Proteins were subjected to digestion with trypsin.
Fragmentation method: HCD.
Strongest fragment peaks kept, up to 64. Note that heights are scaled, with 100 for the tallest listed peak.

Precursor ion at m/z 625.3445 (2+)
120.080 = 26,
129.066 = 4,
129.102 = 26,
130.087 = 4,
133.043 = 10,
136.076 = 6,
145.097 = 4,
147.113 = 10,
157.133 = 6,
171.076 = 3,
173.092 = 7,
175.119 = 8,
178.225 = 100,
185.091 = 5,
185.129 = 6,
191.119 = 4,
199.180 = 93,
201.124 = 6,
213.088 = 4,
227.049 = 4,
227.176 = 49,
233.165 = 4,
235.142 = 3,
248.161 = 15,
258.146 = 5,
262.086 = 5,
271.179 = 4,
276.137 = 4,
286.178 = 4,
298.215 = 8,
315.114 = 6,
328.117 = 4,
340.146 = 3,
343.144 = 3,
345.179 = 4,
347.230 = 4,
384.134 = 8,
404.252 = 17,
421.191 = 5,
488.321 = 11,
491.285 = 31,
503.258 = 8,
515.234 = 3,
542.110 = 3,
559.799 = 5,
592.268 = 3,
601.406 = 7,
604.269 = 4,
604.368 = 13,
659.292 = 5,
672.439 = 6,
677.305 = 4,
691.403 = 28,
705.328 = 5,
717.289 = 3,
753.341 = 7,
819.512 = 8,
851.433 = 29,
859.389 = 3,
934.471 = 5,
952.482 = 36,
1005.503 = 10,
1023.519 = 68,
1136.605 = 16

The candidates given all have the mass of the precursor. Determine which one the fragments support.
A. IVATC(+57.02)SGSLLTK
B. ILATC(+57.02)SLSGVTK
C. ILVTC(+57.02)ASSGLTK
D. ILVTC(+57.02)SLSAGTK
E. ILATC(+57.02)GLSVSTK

Answer B: ILATC(+57.02)SLSGVTK. b and y ion matches: 3 for A, 13 for B, 5 for C, 5 for D and 9 for E.

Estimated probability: 99%
Annotation:
129.102,y1-H2O
130.087,y1-NH3
133.043,immonium C(cam)
145.097,int. AT-CO
147.113,y1
157.133,int. LA-CO
173.092,int. AT
185.129,int. LA
199.180,a2
201.124,int. SL
227.176,b2
248.161,y2
258.146,int. LSG
262.086,int. TC(+57.02)
286.178,int. LAT
298.215,b3
345.179,int. SLSG
347.230,y3
404.252,y4
491.285,y5
503.258,y10-H2O^2
559.799,y11-H2O^2
604.368,y6
691.403,y7
851.433,y8
934.471,y9-H2O
952.482,y9
1005.503,y10-H2O
1023.519,y10
1136.605,y11